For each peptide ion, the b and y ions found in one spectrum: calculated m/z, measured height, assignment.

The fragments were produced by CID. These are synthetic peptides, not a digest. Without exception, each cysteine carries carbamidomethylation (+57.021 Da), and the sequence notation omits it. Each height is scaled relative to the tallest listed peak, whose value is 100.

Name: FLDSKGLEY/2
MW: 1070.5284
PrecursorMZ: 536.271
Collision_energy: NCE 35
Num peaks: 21
182.081 12 y1+
261.160 25 b2+
296.160 1 b5++
305.166 1 y5++
311.124 3 y2+
348.682 1 y6++
376.187 7 b3+
381.213 1 b7++
406.195 1 y7++
424.208 1 y3+
445.735 8 b8++
463.219 3 b4+
481.229 2 y4+
591.314 3 b5+
609.324 3 y5+
648.335 1 b6+
696.356 11 y6+
761.419 14 b7+
811.383 100 y7+
890.462 35 b8+
924.467 4 y8+

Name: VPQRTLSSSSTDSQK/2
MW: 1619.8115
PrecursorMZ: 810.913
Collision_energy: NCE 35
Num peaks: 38
275.171 2 y2+
325.187 1 b3+
362.203 38 y3+
376.675 1 y7++
420.191 1 y8++
477.230 8 y4+
478.762 1 b9++
481.288 5 b4+
520.249 1 y10++
522.278 2 b10++
570.773 1 y11++
572.801 1 b11++
578.278 7 y5+
582.336 4 b5+
630.315 16 b12++
648.823 4 y12++
665.310 13 y6+
673.831 6 b13++
695.420 23 b6+
712.852 13 y13++
737.860 17 b14++
752.342 27 y7+
761.379 27 y14++
782.452 13 b7+
839.374 13 y8+
869.484 12 b8+
926.406 19 y9+
956.516 14 b9+
1039.490 6 y10+
1043.548 11 b10+
1140.538 9 y11+
1144.596 12 b11+
1259.623 100 b12+
1296.639 4 y12+
1346.655 17 b13+
1424.698 2 y13+
1474.713 19 b14+
1521.750 1 y14+

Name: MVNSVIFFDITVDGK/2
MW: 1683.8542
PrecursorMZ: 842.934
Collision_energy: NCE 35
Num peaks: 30
319.161 6 y3+
345.159 4 b3+
374.198 1 y7++
418.230 6 y4+
432.191 5 b4+
519.277 9 y5+
521.266 1 y9++
531.260 15 b5+
577.808 1 y10++
627.342 7 y11++
632.361 5 y6+
644.344 13 b6+
727.880 4 y13++
747.388 17 y7+
777.414 1 y14++
791.412 7 b7+
894.457 22 y8+
938.480 3 b8+
1041.525 48 y9+
1053.507 3 b9+
1154.609 100 y10+
1166.591 5 b10+
1253.678 6 y11+
1267.639 4 b11+
1340.710 3 y12+
1366.708 2 b12+
1454.753 3 y13+
1481.734 3 b13+
1538.756 1 b14+
1553.821 1 y14+

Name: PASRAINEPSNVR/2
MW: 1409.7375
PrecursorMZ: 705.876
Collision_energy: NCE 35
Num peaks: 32
256.129 1 b3+
274.187 2 y2+
351.182 1 y6++
355.701 1 b7++
388.230 2 y3+
408.204 1 y7++
412.230 8 b4+
420.222 1 b8++
468.749 1 b9++
475.262 1 y4+
483.267 2 b5+
500.265 1 y9++
512.265 2 b10++
569.286 5 b11++
572.315 100 y5+
578.315 2 y10++
596.352 8 b6+
618.820 4 b12++
621.831 5 y11++
657.350 2 y12++
701.358 1 y6+
710.394 7 b7+
815.401 15 y7+
839.437 77 b8+
928.485 10 y8+
936.490 1 b9+
999.522 20 y9+
1023.522 3 b10+
1137.565 6 b11+
1155.623 1 y10+
1236.633 11 b12+
1242.655 1 y11+

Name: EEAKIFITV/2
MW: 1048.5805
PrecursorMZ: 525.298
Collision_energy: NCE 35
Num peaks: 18
219.134 100 y2+
259.092 4 b2+
286.158 1 b5++
330.130 1 b3+
332.218 25 y3+
396.255 1 y7++
416.234 1 b7++
458.225 96 b4+
466.758 23 b8++
479.286 33 y4+
571.309 4 b5+
592.370 27 y5+
718.377 6 b6+
720.465 7 y6+
791.503 14 y7+
831.461 27 b7+
920.545 1 y8+
932.509 9 b8+

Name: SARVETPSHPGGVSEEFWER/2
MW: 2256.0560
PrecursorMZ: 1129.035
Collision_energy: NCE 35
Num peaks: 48
315.178 1 b3+
414.246 6 b4+
490.241 5 y3+
543.289 41 b5+
560.281 1 b11++
588.791 3 b12++
598.273 2 y10++
637.309 51 y4+
638.326 11 b13++
644.336 14 b6+
646.799 1 y11++
681.842 1 b14++
715.328 2 y12++
741.389 2 b7+
746.363 3 b15++
758.844 3 y13++
766.352 44 y5+
807.371 8 y14++
828.421 11 b8+
857.895 2 y15++
884.418 10 b17++
895.394 7 y6+
922.416 3 y16++
965.480 79 b9+
971.950 3 y17++
977.458 12 b18++
982.427 21 y7+
1041.979 15 b19++
1050.001 8 y18++
1062.533 4 b10+
1081.495 10 y8+
1085.519 12 y19++
1138.516 9 y9+
1176.576 8 b12+
1195.538 10 y10+
1275.644 24 b13+
1292.591 100 y11+
1362.676 3 b14+
1429.650 18 y12+
1491.719 41 b15+
1516.682 9 y13+
1613.734 47 y14+
1620.761 28 b16+
1714.782 37 y15+
1767.830 5 b17+
1843.825 4 y16+
1942.893 10 y17+
1953.909 1 b18+

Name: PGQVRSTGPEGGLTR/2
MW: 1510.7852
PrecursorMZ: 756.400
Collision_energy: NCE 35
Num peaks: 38
276.167 2 y2+
283.140 16 b3+
365.198 1 y7++
382.208 7 b4+
389.251 2 y3+
392.209 1 b8++
444.233 1 y9++
446.272 4 y4+
487.749 2 y10++
503.294 100 y5+
505.257 4 b10++
533.767 3 b11++
538.310 18 b5+
562.278 7 b12++
565.799 5 y11++
615.333 10 y12++
618.820 5 b13++
625.342 7 b6+
632.336 2 y6+
669.344 7 b14++
679.363 7 y13++
707.873 7 y14++
726.389 33 b7+
729.389 23 y7+
783.411 10 b8+
786.410 28 y8+
880.464 4 b9+
887.458 23 y9+
974.490 54 y10+
1009.506 90 b10+
1066.528 8 b11+
1123.549 9 b12+
1130.591 1 y11+
1229.660 1 y12+
1236.633 10 b13+
1337.681 11 b14+
1357.718 1 y13+
1414.740 1 y14+

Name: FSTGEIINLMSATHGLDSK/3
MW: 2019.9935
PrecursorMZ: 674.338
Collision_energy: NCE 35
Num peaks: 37
234.145 4 y2+
235.108 4 b2+
260.142 2 y5++
336.155 1 b3+
349.172 1 y3+
379.196 1 y7++
393.177 2 b4+
458.230 2 y9++
462.256 1 y4+
519.277 2 y5+
522.219 2 b5+
580.292 4 y11++
635.304 6 b6+
637.314 13 y12++
656.336 39 y6+
693.856 25 y13++
748.388 3 b7+
750.398 24 y14++
757.384 1 y7+
780.380 2 b15++
814.919 13 y15++
828.421 1 y8+
843.430 16 y16++
862.430 1 b8+
893.954 100 y17++
894.435 100 b17++
915.453 2 y9+
937.470 22 y18++
937.951 22 b18++
975.515 1 b9+
1046.494 1 y10+
1106.555 1 b10+
1159.578 1 y11+
1193.587 1 b11+
1273.620 1 y12+
1365.672 1 b13+
1386.705 1 y13+

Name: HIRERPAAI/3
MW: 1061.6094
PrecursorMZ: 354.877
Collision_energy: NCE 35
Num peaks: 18
132.102 10 y1+
203.139 3 y2+
204.129 2 b3++
251.150 2 b2+
264.169 1 y5++
268.651 2 b4++
274.176 1 y3+
346.701 7 b5++
371.229 3 y4+
395.228 1 b6++
406.741 13 y7++
430.746 17 b7++
463.283 57 y8++
466.265 100 b8++
527.330 2 y5+
536.294 1 b4+
656.373 1 y6+
692.395 1 b5+

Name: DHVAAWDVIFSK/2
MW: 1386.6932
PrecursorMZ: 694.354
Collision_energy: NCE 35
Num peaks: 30
234.145 4 y2+
253.093 46 b2+
340.661 1 b6++
352.162 49 b3+
381.213 14 y3+
398.175 1 b7++
423.199 18 b4+
447.709 1 b8++
447.740 1 y7++
483.258 1 y8++
494.236 30 b5+
494.297 30 y4+
504.251 1 b9++
518.777 1 y9++
568.311 1 y10++
577.785 1 b10++
593.366 15 y5+
621.301 1 b11++
636.840 26 y11++
680.315 9 b6+
708.393 14 y6+
795.342 9 b7+
894.410 49 b8+
894.472 49 y7+
965.509 42 y8+
1007.495 14 b9+
1036.546 100 y9+
1135.615 46 y10+
1154.563 6 b10+
1241.595 2 b11+

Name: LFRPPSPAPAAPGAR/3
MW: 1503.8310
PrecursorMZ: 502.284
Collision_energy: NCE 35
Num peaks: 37
175.119 1 y1+
200.619 1 y4++
209.134 1 b3++
236.137 1 y5++
246.156 1 y2+
261.160 2 b2+
303.178 1 y3+
306.187 1 b5++
320.182 100 y7++
349.703 1 b6++
398.229 4 b7++
400.230 16 y4+
404.227 12 y9++
417.261 1 b3+
433.748 75 b8++
471.267 9 y5+
482.274 6 b9++
517.793 7 b10++
542.305 6 y6+
544.796 2 y12++
553.311 21 b11++
601.838 1 b12++
611.366 1 b5+
622.847 13 y13++
630.348 1 b13++
639.357 50 y7+
665.867 1 b14++
696.381 2 y14++
698.398 7 b6+
710.394 2 y8+
795.451 1 b7+
807.447 1 y9+
866.488 40 b8+
894.479 1 y10+
963.541 1 b9+
1034.578 1 b10+
1105.615 1 b11+

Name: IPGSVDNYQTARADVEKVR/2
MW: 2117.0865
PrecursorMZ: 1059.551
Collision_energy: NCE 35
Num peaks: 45
355.198 1 b4+
402.282 9 y3+
454.266 1 b5+
522.301 1 y9++
531.325 1 y4+
569.293 3 b6+
572.825 1 y10++
630.393 45 y5+
636.855 1 y11++
683.336 1 b7+
687.344 1 b13++
718.386 3 y12++
744.857 1 b14++
745.420 5 y6+
775.408 100 y13++
794.392 1 b15++
816.457 6 y7+
832.921 3 y14++
846.399 1 b8+
858.913 2 b16++
882.455 3 y15++
922.961 1 b17++
925.971 10 y16++
954.482 90 y17++
972.495 7 b18++
972.559 7 y8+
974.458 3 b9+
1003.008 7 y18++
1043.596 3 y9+
1075.505 1 b10+
1144.643 1 y10+
1146.543 1 b11+
1272.702 1 y11+
1302.644 2 b12+
1373.681 2 b13+
1435.765 1 y12+
1488.708 40 b14+
1549.808 4 y13+
1587.776 2 b15+
1716.819 7 b16+
1763.903 1 y15+
1844.914 1 b17+
1850.936 1 y16+
1907.957 1 y17+
1943.982 3 b18+

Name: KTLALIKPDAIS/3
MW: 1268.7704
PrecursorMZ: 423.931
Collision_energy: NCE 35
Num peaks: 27
172.121 1 b3++
219.134 1 y2+
230.150 1 b2+
264.181 1 b5++
290.171 1 y3+
320.723 1 b6++
343.234 1 b3+
372.219 1 y7++
384.771 1 b7++
405.198 32 y4+
433.297 1 b8++
464.279 1 y9++
490.811 4 b9++
502.251 1 y5+
520.821 1 y10++
526.329 100 b10++
571.345 4 y11++
630.346 1 y6+
640.439 41 b6+
743.430 1 y7+
768.534 1 b7+
856.514 1 y8+
865.587 1 b8+
927.551 1 y9+
1040.635 1 y10+
1051.651 1 b10+
1164.735 1 b11+